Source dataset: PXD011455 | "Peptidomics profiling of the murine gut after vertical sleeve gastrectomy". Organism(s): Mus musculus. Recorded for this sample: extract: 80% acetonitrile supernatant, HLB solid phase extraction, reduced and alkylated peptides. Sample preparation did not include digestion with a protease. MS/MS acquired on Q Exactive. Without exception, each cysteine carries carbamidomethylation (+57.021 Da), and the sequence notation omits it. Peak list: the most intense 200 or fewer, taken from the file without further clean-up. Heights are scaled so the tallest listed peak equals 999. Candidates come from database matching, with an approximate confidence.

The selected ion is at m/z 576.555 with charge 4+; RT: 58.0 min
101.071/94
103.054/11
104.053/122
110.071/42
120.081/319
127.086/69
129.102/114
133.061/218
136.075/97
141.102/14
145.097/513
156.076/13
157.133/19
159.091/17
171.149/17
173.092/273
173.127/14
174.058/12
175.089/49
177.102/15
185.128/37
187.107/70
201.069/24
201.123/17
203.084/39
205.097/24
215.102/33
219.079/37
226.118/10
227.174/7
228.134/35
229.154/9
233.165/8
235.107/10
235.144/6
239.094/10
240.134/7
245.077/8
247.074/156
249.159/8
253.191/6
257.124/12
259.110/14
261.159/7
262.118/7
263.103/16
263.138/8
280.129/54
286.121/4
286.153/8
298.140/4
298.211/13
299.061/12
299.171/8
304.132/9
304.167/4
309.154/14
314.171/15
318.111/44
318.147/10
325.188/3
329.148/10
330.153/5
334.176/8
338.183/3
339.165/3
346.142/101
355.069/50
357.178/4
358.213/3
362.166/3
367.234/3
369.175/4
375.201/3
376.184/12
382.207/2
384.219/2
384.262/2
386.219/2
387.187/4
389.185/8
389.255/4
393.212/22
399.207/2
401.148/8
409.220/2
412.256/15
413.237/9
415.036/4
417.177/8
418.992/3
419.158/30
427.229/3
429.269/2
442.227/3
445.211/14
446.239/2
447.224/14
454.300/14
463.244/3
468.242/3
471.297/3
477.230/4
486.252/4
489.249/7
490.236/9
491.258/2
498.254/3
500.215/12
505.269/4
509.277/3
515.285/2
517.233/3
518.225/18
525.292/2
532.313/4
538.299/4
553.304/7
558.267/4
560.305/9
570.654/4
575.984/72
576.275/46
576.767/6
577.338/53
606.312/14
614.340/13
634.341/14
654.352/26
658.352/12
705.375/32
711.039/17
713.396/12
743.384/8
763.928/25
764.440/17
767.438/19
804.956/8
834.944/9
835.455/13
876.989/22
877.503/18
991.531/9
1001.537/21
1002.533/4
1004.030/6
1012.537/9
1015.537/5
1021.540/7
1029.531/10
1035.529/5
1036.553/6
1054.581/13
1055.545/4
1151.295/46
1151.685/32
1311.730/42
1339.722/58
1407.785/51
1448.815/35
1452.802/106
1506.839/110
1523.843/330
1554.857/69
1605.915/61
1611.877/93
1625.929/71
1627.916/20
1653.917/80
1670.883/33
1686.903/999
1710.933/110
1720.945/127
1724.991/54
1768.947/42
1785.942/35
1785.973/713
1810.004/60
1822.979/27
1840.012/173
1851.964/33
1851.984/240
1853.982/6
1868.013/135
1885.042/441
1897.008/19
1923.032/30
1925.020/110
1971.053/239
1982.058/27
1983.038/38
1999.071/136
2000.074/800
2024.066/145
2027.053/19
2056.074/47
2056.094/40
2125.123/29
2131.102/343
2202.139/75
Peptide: TAMDVVYALKRQGRTLYGFGG - firm
PTMs: none
Molecular formula: C103H163N29O29S
Calculated mass: 2302.1892 Da
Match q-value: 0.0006
Measured neutral mass: 2302.191 Da
Order taken from the database: R11-L16, Y17-G18
Ion assignments:
- imm. Q, 101.071
- imm. M, 104.053
- imm. F, 120.081
- y2, 133.061
- imm. Y, 136.075
- a2, 145.097
- internal AL-28, 157.133
- b2, 173.092
- internal AM-28, 175.089
- internal GF-28, 177.102
- internal AL, 185.128
- internal DV-28, 187.107
- internal AM, 203.084
- internal GF, 205.097
- internal DV, 215.102
- internal MD-28, 219.079
- internal YA, 235.107
- internal VY-28, 235.144
- internal MD, 247.074
- y3-18, 262.118
- internal VY, 263.138
- y3, 280.129
- b3-18, 286.121
- b3, 304.132
- internal DVV, 314.171
- internal AMD, 318.111
- internal VYA, 334.176
- internal MDV, 346.142
- b4-18, 401.148
- internal AMDV, 417.177
- b4, 419.158
- internal MDVV, 445.211
- internal DVVY, 477.230
- y5, 500.215
- b5, 518.225
- y11^2, 606.312
- y19^3, 711.039
- b20^3, 743.384
- y15-18^2, 834.944
- y18-18^2, 991.531
- b18-17^2, 1004.030
- b18^2, 1012.537
- y12, 1339.722
- y13, 1452.802
- y14, 1523.843
- y15, 1686.903
- y16-17, 1768.947
- y16, 1785.973
- y17-17, 1868.013
- y17, 1885.042
- y18-18, 1982.058
- y18-17, 1983.038
- y18, 2000.074
- b18, 2024.066
- y19, 2131.102
- y20, 2202.139